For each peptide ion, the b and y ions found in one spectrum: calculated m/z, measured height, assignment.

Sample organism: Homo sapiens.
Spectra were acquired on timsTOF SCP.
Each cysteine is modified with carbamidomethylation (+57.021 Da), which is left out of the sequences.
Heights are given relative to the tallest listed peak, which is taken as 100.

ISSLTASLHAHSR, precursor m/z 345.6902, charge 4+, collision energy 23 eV
304.157 76 y5(2+)
360.699 29 y6(2+)
399.210 54 y3
404.215 100 y7(2+)
470.247 99 y4
607.306 44 y5
660.356 29 b7
720.390 24 y6
807.422 62 y7
878.459 20 y8

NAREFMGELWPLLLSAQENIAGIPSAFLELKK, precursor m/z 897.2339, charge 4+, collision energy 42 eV
275.208 70 y2
388.292 58 y3
468.206 80 b8(2+)
471.231 58 b4
516.808 96 y9(2+)
517.334 57 y4
524.748 100 b9(2+)
617.787 92 b10(2+)
630.419 65 y5
666.314 96 b11(2+)
750.943 94 y14(2+)
777.487 62 y6
806.361 31 b7
848.524 53 y7
879.493 59 y16(2+)
915.012 77 y17(2+)
935.404 86 b8
958.528 50 y18(2+)
1032.609 50 y9
1048.488 59 b9
1145.693 22 y10
1202.714 42 y11
1234.567 47 b10

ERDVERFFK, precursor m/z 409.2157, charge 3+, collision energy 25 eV
147.113 5 y1
294.181 49 y2
299.179 64 y4(2+)
393.199 90 b6(2+)
401.178 91 b3
413.235 48 y6(2+)
466.733 100 b7(2+)
470.748 64 y7(2+)
500.246 34 b4
540.267 88 b8(2+)
548.799 26 y8(2+)
597.351 42 y4
629.289 28 b5
726.393 62 y5

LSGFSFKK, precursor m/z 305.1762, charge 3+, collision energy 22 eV
400.719 100 y7(2+)
422.276 62 y3
509.308 96 y4
656.377 9 y5
713.398 46 y6

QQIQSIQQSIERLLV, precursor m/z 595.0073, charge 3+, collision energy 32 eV
257.124 100 b2
344.254 19 y3
370.208 22 b3
371.745 36 y6(2+)
479.290 32 y8(2+)
498.267 52 b4
500.355 29 y4
585.299 85 b5
629.398 22 y5
698.383 51 b6
742.482 29 y6
776.926 38 b13(2+)
826.442 16 b7
829.514 37 y7
957.573 66 y8
1041.532 21 b9
1085.631 14 y9
1198.715 15 y10

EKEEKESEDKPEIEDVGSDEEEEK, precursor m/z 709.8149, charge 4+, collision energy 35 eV
534.241 81 y4
865.342 81 y7
908.410 88 b15(2+)
922.364 84 y8
1136.459 100 y10
1354.101 12 y23(2+)